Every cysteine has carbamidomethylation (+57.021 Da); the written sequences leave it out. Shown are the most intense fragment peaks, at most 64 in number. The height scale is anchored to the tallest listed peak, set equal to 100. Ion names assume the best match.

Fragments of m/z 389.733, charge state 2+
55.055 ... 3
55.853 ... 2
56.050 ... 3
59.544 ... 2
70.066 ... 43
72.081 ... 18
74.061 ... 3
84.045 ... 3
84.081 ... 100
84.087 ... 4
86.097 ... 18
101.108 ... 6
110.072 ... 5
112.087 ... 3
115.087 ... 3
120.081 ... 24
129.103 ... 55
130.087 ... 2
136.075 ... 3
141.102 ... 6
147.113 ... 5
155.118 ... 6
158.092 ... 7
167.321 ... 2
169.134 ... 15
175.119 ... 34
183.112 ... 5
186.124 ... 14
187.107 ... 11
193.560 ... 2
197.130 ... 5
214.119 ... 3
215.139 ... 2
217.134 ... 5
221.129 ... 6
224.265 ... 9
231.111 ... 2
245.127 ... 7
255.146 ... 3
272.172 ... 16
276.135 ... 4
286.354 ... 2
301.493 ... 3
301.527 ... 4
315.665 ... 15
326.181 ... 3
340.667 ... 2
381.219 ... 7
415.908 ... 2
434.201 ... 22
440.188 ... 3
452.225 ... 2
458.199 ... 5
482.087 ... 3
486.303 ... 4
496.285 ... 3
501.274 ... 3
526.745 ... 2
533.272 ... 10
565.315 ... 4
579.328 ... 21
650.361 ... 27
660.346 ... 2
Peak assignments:
175.119  y1 +R
579.328  y5
650.361  y6 +A
158.092  y1-NH3
245.127  y2-NH3
183.112  b2-NH3
101.108  a1
381.219  p-NH3²⁺
276.135  internal AGF
84.081  Imm-K-NH3
86.097  Imm-L/I
112.087  Imm-R-NH3
120.081  Imm-F
Best match: KAGFLSR
Certainty: 0.90
Formula: C35H59N11O9 | Intensity explained: 42% | Bonds covered: 3 of 6 | Taxon: Streptomyces peucetius

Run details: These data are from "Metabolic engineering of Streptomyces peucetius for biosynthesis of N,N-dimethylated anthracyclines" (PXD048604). The analysed material came from Streptomyces peucetius subsp. caesius. Digestion: trypsin. The instrument in this experiment was Q Exactive HF; ions were fragmented by HCD.